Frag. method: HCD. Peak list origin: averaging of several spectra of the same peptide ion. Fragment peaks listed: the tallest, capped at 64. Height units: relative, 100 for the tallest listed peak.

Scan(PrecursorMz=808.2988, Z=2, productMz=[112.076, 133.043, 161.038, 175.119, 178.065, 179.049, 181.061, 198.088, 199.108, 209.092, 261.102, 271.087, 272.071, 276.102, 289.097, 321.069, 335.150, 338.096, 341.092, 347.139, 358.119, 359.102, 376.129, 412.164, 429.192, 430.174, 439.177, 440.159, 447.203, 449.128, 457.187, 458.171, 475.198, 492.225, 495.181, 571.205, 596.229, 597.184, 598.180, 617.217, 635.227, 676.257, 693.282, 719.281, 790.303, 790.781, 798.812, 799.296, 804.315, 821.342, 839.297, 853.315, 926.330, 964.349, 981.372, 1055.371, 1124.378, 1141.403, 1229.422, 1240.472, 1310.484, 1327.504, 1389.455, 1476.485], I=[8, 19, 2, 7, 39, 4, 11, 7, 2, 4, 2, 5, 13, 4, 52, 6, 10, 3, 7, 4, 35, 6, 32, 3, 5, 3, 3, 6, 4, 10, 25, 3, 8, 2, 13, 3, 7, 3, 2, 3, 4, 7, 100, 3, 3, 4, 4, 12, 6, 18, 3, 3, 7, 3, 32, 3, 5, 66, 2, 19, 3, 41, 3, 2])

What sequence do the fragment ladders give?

The neutral mass is 1614.583 Da for the 2+ precursor at m/z 808.2988.

y series, C-terminal end first, starting from the mass of water plus a proton (19.018):
y1 175.119: +156.101 = R
y? 335.150: +160.031 = possibly C + G (order not shown)
y? 495.181: +160.031 = possibly C + G (order not shown)
y? 596.229: +101.048 = T
y? 693.282: +97.053 = P
y? 821.342: +128.060 = Q
y? 981.372: +160.030 = possibly C + G (order not shown)
y? 1141.403: +160.031 = possibly C + G (order not shown)
y? 1240.472: +99.069 = V
y? 1327.504: +87.032 = S
Step from the final y ion to the whole peptide (MH+): 288.09 = a gap, left open

Start at 1.007 (a proton) and follow the b series from the N-terminus:
b? 289.097: +288.090 = a gap, left open
b? 376.129: +87.032 = S
b? 475.198: +99.069 = V
b? 635.227: +160.029 = possibly C + G (order not shown)

These steps get as far as <288.090>SV<160.029><160.030>QPT<160.031><160.031>R, leaving the gaps open.

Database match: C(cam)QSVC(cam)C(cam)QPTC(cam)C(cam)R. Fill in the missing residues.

C(cam)Q weighs 288.089, for the gap of 288.090.
C(cam) weighs 160.031, for the gap of 160.029.
C(cam) weighs 160.031, for the gap of 160.030.
C(cam) weighs 160.031, for the gap of 160.031.
C(cam) weighs 160.031, for the gap of 160.031.
The whole peptide comes to 1614.583 Da, against 1614.583 measured.

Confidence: 99%
Identified fragments:
a(1): 133.04
y(1): 175.12
internal-PT: 199.11
a(2): 261.10
b(2)-H2O: 271.09
b(2)-NH3: 272.07
b(2): 289.10
internal-C(cam)C(cam): 321.07
y(2): 335.15
internal-SVC(cam): 347.14
b(3)-H2O: 358.12
b(3)-NH3: 359.10
b(3): 376.13
a(4): 447.20
internal-C(cam)C(cam)Q: 449.13
b(4)-H2O: 457.19
b(4)-NH3: 458.17
b(4): 475.20
y(3): 495.18
y(8)^2+: 571.21
y(4): 596.23
b(5)-H2O: 617.22
b(5): 635.23
y(5)-NH3: 676.26
y(5): 693.28
y(11)-H2O^2+: 719.28
parent-H2O^2+: 799.30
y(6)-NH3: 804.32
y(6): 821.34
y(7)-NH3: 964.35
y(7): 981.37
y(8)-NH3: 1124.38
y(8): 1141.40
y(9): 1240.47
y(10)-NH3: 1310.48
y(10): 1327.50